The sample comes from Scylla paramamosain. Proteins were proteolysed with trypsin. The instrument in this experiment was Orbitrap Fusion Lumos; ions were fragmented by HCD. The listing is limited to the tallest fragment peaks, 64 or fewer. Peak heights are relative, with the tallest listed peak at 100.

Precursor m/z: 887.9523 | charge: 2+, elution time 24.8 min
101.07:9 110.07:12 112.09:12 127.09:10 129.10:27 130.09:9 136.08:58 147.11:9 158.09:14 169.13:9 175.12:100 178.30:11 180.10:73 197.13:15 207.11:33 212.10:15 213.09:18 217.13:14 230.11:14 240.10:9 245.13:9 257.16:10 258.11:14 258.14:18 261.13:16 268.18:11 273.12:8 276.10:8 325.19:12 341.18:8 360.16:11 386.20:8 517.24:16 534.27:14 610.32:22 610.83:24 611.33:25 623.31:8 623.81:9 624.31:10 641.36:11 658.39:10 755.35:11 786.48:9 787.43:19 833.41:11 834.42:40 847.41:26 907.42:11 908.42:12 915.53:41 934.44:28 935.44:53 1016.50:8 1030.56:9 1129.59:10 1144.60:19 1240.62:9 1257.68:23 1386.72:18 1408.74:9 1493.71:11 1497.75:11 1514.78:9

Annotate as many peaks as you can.
ion	m/z
y1 +K	147.11
y6	786.48
y7 +E	915.53
y8 +D	1030.56
y9 +N	1144.60
y10 +L	1257.68
y11 +E	1386.72
y12 +Q	1514.78
b2 +LM(+15.99)	261.13
y1-18	129.10
y1-17	130.09
y2-18	257.16
y2-17	258.14
y3-18	386.20
y12-17	1497.75
b2-64	197.13
b3-64	325.19
imm. Q	101.07
imm. R-17	112.09

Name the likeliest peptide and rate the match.
LM(+15.99)QELNDERLLEQK
Confidence: 99%
Other contenders: nothing close